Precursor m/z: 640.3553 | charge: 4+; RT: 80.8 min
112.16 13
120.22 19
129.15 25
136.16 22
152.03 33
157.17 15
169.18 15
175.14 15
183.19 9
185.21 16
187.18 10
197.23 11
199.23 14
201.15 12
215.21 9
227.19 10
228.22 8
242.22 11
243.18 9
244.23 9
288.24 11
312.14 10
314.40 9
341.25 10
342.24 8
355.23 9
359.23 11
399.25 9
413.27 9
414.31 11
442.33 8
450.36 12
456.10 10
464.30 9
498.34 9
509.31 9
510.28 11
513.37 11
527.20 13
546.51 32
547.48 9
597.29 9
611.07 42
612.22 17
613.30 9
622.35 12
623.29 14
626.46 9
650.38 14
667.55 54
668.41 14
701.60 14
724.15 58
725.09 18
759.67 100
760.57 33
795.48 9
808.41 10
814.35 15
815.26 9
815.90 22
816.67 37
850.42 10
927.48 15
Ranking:
  LKGNTGENLLALLEGRLDNVVYR as its M+1 isotope (prob. 45%)
  LKGN[Deamidated]TGENLLALLEGRLDNVVYR (prob. 20%)
What each peak is, taking the likeliest candidate:
175.14 y1
650.38 y5
546.51 y9²⁺
611.07 y10²⁺
667.55 y11²⁺
724.15 y12²⁺
759.67 y13²⁺
242.22 b2
413.27 b4
814.35 b8
927.48 b9
464.30 b9²⁺
815.90 y14²⁺ or y22³⁺
136.16 immonium Y
815.26 b8 13C

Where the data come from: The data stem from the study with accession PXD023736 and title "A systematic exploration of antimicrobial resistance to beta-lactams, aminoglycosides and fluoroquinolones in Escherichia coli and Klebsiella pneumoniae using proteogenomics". Organism: Escherichia coli. Experimental condition: material: cell pellet; medium: Mueller-Hinton II broth; time: overnight culture. Digestion of the proteins employed trypsin. Acquisition: HCD on Orbitrap Fusion Lumos. Fragment masses are of low resolution, good to about 0.5 m/z.